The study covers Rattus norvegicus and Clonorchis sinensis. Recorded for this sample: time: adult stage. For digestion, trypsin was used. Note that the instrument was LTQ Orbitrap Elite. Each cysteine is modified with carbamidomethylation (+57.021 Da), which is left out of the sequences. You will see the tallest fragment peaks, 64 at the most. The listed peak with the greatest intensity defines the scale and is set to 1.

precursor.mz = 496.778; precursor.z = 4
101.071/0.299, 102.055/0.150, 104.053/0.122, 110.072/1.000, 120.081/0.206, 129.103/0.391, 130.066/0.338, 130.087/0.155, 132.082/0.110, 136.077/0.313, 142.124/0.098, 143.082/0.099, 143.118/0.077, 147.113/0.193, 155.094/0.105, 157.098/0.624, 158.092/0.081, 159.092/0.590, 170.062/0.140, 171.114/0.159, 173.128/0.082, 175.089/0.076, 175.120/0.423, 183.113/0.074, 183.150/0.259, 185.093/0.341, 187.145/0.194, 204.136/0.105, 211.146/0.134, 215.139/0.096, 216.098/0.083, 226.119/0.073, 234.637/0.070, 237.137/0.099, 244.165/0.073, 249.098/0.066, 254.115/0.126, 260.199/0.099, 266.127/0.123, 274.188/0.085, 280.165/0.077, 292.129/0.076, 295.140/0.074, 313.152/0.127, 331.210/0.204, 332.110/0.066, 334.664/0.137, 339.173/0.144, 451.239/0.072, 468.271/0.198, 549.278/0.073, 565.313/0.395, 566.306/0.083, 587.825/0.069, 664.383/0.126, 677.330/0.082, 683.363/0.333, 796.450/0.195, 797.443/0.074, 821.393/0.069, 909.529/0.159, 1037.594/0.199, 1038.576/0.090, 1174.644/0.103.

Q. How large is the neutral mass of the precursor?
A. The neutral mass is 1983.083 Da, from (m/z − 1.00728) × 4.

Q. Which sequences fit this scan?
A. SPLTPSQVHQLISQHGVR
Estimated confidence: secure, 99%

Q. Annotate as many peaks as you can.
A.
101.071  imm Q
110.072  imm H
157.098  a2+
158.092  y1-NH3+
175.120  y1+
185.093  b2+
234.637  y4++
274.188  y2+
280.165  b3-H2O+
295.140  int. PSQ-H2O
313.152  int. PSQ
331.210  y3+
451.239  y4-NH3+
468.271  y4+
549.278  int. PSQVH
587.825  y10++
683.363  y6+
796.450  y7+
909.529  y8+
1037.594  y9+
1174.644  y10+

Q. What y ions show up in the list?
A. y1, y2, y3, y4, y6, y7, y8, y9 and y10.